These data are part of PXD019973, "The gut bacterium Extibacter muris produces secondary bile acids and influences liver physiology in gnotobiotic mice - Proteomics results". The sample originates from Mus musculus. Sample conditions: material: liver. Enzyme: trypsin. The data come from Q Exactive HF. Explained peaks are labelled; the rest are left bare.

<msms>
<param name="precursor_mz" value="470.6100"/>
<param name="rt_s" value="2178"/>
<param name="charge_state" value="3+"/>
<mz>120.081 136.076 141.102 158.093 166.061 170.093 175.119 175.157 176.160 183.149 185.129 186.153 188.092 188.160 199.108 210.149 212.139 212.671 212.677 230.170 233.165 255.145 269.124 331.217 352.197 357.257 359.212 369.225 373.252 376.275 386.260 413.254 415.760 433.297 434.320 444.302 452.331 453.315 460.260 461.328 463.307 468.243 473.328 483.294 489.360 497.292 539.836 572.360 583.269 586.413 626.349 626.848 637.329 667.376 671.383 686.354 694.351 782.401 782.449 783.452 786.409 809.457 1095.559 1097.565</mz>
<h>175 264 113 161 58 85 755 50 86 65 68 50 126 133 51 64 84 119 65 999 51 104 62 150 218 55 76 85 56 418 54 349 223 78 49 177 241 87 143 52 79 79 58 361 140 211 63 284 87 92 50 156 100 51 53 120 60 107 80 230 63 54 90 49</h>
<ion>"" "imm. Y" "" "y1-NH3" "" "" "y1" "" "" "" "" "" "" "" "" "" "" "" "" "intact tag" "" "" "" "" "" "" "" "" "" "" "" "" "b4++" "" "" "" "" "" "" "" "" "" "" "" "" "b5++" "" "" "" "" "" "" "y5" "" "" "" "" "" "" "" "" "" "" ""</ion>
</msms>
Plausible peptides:
1. [TMT6plex]-GK[TMT6plex]EGYIER: 0.95
Mods: a TMT 6/10/11-plex tag on the N-terminus and a TMT 6/10/11-plex tag on K2
Precursor error: +0.1 ppm
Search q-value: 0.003
Protein match: Craniofacial development protein 1 (Cfdp1, O88271)
Taxon: Mus musculus